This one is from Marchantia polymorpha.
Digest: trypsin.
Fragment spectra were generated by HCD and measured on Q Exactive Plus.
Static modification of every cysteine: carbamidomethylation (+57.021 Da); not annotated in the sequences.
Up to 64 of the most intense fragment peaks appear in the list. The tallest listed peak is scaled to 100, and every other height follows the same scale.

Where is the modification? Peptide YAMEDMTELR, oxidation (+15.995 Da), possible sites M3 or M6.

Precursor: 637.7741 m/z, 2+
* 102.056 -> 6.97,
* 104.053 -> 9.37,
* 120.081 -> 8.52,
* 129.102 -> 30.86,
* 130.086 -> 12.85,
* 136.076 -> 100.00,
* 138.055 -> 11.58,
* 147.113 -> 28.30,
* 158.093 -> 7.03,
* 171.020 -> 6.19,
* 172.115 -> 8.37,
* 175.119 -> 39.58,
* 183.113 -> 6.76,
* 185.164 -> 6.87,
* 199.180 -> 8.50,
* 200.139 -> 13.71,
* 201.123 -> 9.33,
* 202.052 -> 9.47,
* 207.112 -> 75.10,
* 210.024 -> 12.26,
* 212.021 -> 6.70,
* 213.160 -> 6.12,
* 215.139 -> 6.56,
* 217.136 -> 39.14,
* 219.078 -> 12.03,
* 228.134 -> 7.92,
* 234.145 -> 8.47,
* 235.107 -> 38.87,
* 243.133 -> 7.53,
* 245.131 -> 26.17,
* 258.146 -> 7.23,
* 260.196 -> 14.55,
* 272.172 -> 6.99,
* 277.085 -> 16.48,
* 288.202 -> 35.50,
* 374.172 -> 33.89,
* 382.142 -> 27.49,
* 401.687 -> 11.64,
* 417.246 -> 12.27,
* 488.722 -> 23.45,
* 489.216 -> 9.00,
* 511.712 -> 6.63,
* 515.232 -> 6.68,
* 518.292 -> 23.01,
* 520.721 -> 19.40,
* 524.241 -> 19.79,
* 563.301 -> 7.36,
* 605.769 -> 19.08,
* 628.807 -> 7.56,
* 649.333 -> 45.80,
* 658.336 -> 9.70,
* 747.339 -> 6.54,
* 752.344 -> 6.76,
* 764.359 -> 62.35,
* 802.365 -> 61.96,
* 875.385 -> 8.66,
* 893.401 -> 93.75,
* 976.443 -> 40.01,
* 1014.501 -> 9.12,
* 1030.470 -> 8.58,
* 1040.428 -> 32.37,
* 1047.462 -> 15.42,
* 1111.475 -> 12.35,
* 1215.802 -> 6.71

The position is M3, as in YAM[+15.9949]EDMTELR. The signal assigned to y5 at 649.333, y6 at 764.359 and y7 at 893.401 is compatible with M3 and not with M6.

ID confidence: 99%
Fragment assignments: E immonium at 102.056, M immonium at 104.053, Y immonium at 136.076, y1-NH3 at 158.093, y1 at 175.119, a2 at 207.112, internal-EL-CO at 215.139, internal-AM[+15.9949] at 219.078, b2 at 235.107, internal-EL at 243.133, internal-M[+15.9949]E at 277.085, y2 at 288.202, y6-NH3^2+ at 374.172, b3 at 382.142, y3 at 417.246, y8-CH4SO^2+ at 488.722, y8-H2O^2+ at 511.712, y4 at 518.292, y8^2+ at 520.721, precursor-CH4SO^2+ at 605.769, y5 at 649.333, y6-NH3 at 747.339, y6 at 764.359, y7-H2O at 875.385, y7 at 893.401, y8-CH4SO at 976.443, y8 at 1040.428, y9 at 1111.475